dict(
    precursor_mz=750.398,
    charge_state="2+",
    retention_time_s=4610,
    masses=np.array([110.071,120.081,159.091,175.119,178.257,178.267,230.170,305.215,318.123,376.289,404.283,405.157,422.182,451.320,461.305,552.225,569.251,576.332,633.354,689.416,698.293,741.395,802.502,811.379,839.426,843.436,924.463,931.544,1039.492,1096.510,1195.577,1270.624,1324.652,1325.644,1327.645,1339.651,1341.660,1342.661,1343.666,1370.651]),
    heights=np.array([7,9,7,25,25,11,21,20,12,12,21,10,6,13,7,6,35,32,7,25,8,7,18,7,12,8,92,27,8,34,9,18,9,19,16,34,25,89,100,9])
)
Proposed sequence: [+304.2071]-VGDLLEFSC[+57.0215]R (confidence 0.99)
Mods: a TMTpro tag on the N-terminus and carbamidomethylation on C9
Explained intensity: 49%
Bonds covered: 8 of 9
Protein: Complement factor H-related protein C (Cfhr4, Q0KHD3)
Taxon: Mus musculus
Identified fragments:
m/z 120.08: imm. F
m/z 175.12: y1
m/z 305.22: intact tag
m/z 318.12: y2-NH3
m/z 376.29: a1
m/z 404.28: b1
m/z 405.16: y3-NH3
m/z 422.18: y3
m/z 461.31: b2
m/z 552.23: y4-NH3
m/z 569.25: y4
m/z 576.33: b3
m/z 689.42: b4
m/z 698.29: y5
m/z 741.40: parent-H2O++
m/z 802.50: b5
m/z 811.38: y6
m/z 924.46: y7
m/z 931.54: b6
m/z 1039.49: y8
m/z 1096.51: y9

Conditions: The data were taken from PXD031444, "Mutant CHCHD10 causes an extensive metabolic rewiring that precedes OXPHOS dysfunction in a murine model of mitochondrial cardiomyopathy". Taxonomy: Mus musculus. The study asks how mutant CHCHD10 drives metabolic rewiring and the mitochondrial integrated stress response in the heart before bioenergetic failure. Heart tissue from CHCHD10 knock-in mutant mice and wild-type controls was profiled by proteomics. Recorded for this sample: material: heart. Enzymatic digestion was performed using trypsin. Instrument: Orbitrap Fusion Lumos, HCD.